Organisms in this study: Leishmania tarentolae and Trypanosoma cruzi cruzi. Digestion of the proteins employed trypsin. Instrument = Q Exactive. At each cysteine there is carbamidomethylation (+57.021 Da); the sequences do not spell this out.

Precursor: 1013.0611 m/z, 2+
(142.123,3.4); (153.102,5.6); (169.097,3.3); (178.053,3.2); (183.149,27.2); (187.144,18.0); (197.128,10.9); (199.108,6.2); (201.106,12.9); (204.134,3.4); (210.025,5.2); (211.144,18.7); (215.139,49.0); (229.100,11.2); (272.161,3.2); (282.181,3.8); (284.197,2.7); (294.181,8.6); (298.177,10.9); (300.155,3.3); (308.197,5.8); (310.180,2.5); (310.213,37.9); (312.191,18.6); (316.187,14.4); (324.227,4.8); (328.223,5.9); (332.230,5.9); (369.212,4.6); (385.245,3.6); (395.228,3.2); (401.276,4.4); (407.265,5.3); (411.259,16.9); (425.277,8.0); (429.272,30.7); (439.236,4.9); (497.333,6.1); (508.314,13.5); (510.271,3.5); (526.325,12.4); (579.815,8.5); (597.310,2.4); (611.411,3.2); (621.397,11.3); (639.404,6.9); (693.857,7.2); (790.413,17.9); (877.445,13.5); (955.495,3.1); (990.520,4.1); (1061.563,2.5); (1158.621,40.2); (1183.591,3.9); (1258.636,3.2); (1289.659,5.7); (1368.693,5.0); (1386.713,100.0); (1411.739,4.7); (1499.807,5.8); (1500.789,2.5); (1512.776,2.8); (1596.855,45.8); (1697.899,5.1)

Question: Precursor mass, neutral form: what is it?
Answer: First m/z − 1.00728, then × 2: 2024.108 Da.

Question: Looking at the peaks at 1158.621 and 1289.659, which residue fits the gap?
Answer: Subtraction gives 131.038, which matches the residue mass of methionine (M) (131.040).

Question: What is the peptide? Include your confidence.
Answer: LTITPIPMPALSPTMEKGK
Estimated confidence: high

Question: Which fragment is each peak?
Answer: 204.134 y2; 332.230 y3; 790.413 y7; 877.445 y8; 990.520 y9; 1061.563 y10; 1158.621 y11; 579.815 y11^2; 1289.659 y12; 1386.713 y13; 693.857 y13^2; 1499.807 y14; 1596.855 y15; 1697.899 y16; 215.139 b2; 328.223 b3; 429.272 b4; 526.325 b5; 639.404 b6; 1368.693 y13-H2O; 197.128 b2-H2O; 310.213 b3-H2O; 411.259 b4-H2O; 508.314 b5-H2O; 621.397 b6-H2O; 187.144 a2; 401.276 a4; 611.411 a6; 169.097 internal PA; 183.149 internal PI-CO; 199.108 internal TP; 201.106 internal PM-CO; 211.144 internal PI; 229.100 internal PM; 272.161 internal ALS; 282.181 internal PAL; 294.181 internal ITP-H2O; 298.177 internal LSP; 308.197 internal PIP; 312.191 internal ITP; 316.187 internal TIT; 369.212 internal PALS; 425.277 internal ITPI; 439.236 internal PIPM; 510.271 internal PMPAL; 597.310 internal PMPALS

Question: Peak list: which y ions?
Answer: y2, y3, y7, y8, y9, y10, y11, y12, y13, y14, y15 and y16.